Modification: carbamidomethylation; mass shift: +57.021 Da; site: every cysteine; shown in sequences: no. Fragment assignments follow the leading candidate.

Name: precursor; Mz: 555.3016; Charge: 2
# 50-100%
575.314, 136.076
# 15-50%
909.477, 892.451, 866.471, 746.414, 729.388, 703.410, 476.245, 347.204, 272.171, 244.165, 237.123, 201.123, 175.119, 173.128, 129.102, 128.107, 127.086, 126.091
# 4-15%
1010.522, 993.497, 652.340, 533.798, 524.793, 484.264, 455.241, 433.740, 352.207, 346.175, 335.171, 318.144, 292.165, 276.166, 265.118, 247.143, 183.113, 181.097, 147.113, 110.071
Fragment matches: 136.076 imm(Y) | 173.128 a2 | 175.119 y1 | 183.113 b2-18 | 201.123 b2 | 237.123 int TY-28 | 265.118 int TY | 276.166 y2 | 335.171 int YK[+43.0058] | 346.175 b3-18 | 347.204 y3 | 455.241 y7^2+ | 476.245 y4 | 575.314 y5 | 729.388 y6-17 | 746.414 y6 | 892.451 y7-17 | 909.477 y7 | 993.497 y8-17 | 1010.522 y8
Peptide call: VTYK[+43.0058]VEATR (90%)
Mods: carbamylation on K4
Monoisotopic mass: 1108.5877 Da
Precursor error: +0.9 ppm
Explained intensity: 62%
Backbone bonds with an ion: 8 of 8
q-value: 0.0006
Organism: Streptomyces coelicolor
Neutral mass: 1108.589 Da
Stretches of unproven order: none

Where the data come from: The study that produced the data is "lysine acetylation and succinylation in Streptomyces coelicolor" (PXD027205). The material is from Streptomyces coelicolor. Digest: trypsin. Spectra from Q Exactive HF-X, fragmentation method HCD.